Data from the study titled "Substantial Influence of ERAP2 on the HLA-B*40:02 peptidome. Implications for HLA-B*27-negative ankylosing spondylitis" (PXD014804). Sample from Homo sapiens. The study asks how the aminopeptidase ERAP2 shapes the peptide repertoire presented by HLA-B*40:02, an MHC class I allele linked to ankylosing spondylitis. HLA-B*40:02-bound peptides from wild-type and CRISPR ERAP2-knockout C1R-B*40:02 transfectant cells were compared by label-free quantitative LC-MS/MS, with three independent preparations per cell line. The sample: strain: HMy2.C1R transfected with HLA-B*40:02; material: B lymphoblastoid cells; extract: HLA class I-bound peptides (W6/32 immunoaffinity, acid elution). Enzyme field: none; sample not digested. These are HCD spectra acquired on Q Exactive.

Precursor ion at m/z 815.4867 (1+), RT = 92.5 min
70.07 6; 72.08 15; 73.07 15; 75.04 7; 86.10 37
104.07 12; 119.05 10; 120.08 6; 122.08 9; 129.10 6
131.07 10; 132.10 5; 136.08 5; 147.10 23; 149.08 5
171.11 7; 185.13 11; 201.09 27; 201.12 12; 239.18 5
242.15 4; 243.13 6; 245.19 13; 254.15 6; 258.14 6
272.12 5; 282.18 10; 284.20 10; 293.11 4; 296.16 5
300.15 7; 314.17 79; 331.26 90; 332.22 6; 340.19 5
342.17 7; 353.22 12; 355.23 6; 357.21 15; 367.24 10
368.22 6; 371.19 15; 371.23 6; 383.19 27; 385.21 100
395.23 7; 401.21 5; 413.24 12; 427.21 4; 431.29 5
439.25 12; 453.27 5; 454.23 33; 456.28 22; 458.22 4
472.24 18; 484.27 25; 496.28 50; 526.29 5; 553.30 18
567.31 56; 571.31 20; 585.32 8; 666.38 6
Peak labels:
132.10	y(1) +L
245.19	y(2) +L
332.22	y(3) +S
431.29	y(4) +V
201.09	b(2) +AE
314.17	b(3) +L
385.21	b(4) +A
484.27	b(5) +V
571.31	b(6) +S
553.30	b(6)-H2O
666.38	b(7)-H2O
357.21	a(4)
456.28	a(5)
258.14	AVS internal
284.20	LAV internal
371.23	LAVS internal
413.24	ELAV internal
72.08	imm V
86.10	imm L/I
Peptide candidates:
- AELAVSLL, probability 75%
- AEIVASLL, probability 25%